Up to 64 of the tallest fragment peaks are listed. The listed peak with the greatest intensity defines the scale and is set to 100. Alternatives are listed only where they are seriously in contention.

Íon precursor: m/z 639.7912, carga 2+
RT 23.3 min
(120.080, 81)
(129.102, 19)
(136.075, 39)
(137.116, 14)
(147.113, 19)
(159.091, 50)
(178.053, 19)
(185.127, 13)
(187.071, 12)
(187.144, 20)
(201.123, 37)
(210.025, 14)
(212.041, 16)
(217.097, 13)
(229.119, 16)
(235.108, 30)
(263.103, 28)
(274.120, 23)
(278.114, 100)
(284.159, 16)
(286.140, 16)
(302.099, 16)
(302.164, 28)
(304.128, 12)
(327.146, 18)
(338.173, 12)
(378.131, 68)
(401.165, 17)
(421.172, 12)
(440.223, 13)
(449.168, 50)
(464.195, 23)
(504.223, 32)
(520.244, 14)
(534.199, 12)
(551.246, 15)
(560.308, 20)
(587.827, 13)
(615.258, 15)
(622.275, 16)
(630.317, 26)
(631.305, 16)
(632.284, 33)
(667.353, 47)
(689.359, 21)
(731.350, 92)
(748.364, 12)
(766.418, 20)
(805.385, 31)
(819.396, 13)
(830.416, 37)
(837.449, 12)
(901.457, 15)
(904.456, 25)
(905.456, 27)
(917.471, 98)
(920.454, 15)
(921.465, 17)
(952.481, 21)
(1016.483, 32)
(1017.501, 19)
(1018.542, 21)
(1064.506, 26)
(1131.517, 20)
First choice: FDDAVVQSDM[Oxidation]K[Label:13C(6)15N(2)], probability 0.99
Molecular formula: C47[13C]6H83N11[15N]2O21S; Monoisotopic mass: 1277.5689 Da; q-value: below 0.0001; Species: Homo sapiens; Residues whose order the peaks leave open: S8-D9, M10-K11
Matched peaks:
imm(F)	120.080
y1-H2O	137.116
a2	235.108
b2	263.103
internal-DAV	286.140
internal-DDA	302.099
y2	302.164
b3	378.131
internal-DDAV	401.165
a4	421.172
y4-CH4SO	440.223
b4	449.168
y4	504.223
y5-NH3	615.258
y5	632.284
y6-CH4SO	667.353
y6	731.350
y7-CH4SO	766.418
y7	830.416
y8	901.457
y9-CH4SO	952.481
y9	1016.483
y10	1131.517

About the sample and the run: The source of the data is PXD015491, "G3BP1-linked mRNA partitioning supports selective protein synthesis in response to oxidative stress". The sample comes from Homo sapiens. The sample: strain: PC-3; material: cells; extract: streptavidin pull-down of APEX-biotinylated proteins; silac mix: light empty-vector APEX control and heavy APEX-G3BP1. The peptides result from digestion with trypsin. MS2 spectra: HCD, acquired on Orbitrap Fusion Lumos.